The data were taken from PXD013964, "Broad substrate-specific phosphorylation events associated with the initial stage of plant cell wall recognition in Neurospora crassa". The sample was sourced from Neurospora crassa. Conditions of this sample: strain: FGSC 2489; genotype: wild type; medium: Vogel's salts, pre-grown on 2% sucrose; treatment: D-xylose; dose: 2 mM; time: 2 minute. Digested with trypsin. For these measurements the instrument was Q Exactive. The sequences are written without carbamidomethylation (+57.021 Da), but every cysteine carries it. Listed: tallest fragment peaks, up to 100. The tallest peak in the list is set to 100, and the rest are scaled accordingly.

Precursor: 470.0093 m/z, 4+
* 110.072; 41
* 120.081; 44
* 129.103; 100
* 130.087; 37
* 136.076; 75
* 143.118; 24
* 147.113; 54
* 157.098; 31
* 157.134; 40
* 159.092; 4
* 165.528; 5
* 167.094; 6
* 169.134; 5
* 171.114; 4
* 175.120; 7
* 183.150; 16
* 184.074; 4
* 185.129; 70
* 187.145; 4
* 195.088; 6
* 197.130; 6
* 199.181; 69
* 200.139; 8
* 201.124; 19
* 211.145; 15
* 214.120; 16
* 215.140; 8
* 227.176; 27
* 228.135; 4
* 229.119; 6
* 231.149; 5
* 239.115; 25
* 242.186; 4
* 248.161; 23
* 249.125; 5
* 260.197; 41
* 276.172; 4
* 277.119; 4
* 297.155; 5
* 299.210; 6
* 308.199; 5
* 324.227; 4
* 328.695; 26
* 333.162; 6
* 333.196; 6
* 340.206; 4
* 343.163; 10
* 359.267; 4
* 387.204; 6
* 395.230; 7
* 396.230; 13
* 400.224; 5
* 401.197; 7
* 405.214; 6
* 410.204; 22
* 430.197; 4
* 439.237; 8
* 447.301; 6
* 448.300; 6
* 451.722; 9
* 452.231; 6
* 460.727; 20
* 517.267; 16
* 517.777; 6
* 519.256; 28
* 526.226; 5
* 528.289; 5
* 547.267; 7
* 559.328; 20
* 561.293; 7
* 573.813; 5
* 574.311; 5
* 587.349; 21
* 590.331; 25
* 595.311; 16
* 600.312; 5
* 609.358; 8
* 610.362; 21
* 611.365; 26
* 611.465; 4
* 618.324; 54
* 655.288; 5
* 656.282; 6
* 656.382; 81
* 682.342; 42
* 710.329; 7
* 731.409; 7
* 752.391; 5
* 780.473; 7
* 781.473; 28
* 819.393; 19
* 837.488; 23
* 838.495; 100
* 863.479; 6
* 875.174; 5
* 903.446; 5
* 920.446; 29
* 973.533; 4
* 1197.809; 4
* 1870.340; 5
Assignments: 147.11 (y1) | 248.16 (y2) | 395.23 (y3) | 595.31 (y5) | 682.34 (y6) | 819.39 (y7) | 410.20 (y7²⁺) | 920.45 (y8) | 460.73 (y8²⁺) | 517.27 (y9²⁺) | 573.81 (y10²⁺) | 276.17 (b2) | 405.21 (b3) | 519.26 (b5) | 618.32 (b6) | 731.41 (b7) | 129.10 (y1-H2O) | 130.09 (y1-NH3) | 333.16 (y6-NH3²⁺) | 401.20 (y7-H2O²⁺) | 451.72 (y8-H2O²⁺) | 387.20 (b3-H2O) | 600.31 (b6-H2O) | 590.33 (a6) | 214.12 (GGV internal) | 343.16 (EGGV internal) | 110.07 (imm. H) | 120.08 (imm. F) | 574.31 (y10²⁺ 13C)
Leading candidate: KFEGGVIIITHSAEFTK
Est. probability: 0.99
Modifications: none; Molecular formula: C87H137N21O25; Precursor mass error: -0.7 ppm; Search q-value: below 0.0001; Source protein: Elongation factor 3 (NCU07922, Q7S9Z6); Residues whose order the peaks leave open: K1-F2, A13-E14